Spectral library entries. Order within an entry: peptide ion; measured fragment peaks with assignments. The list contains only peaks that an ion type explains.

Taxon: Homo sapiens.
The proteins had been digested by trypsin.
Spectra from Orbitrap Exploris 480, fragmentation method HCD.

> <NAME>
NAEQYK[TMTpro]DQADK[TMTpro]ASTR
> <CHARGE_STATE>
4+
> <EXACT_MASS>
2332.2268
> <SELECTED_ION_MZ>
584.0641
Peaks
m=136.08 i=36 <Imm-Y>, m=158.09 i=100 <a2>, m=169.06 i=23 <b2-17>
m=175.12 i=33 <y1>, m=186.09 i=71 <b2>, m=201.09 i=11 <int(AE)>
m=240.10 i=18 <int(EQ-18)>, m=258.11 i=12 <int(EQ)>, m=276.17 i=10 <y2>
m=298.10 i=17 <b3-17>, m=305.21 i=52 <whole tag>, m=315.13 i=49 <b3>
m=433.77 i=38 <y5(2+)>, m=434.24 i=10 <y4>, m=491.29 i=19 <y6(2+)>
m=526.80 i=48 <y7(2+)>, m=548.34 i=16 <int(K[TMTpro]D)>, m=576.67 i=41 <y10(3+)>
m=582.32 i=20 <y8-17(2+)>, m=590.83 i=50 <y8(2+)>, m=596.37 i=10 <int(YK[TMTpro])>
m=631.02 i=55 <y11(3+)>, m=648.35 i=66 <y9(2+)>, m=673.71 i=23 <y12(3+)>
m=711.40 i=20 <int(YK[TMTpro]D)>, m=716.72 i=29 <y13(3+)>, m=839.46 i=10 <int(QYK[TMTpro]D)>
m=866.54 i=9 <y5>
$$$$
Estimated confidence: secure, 99%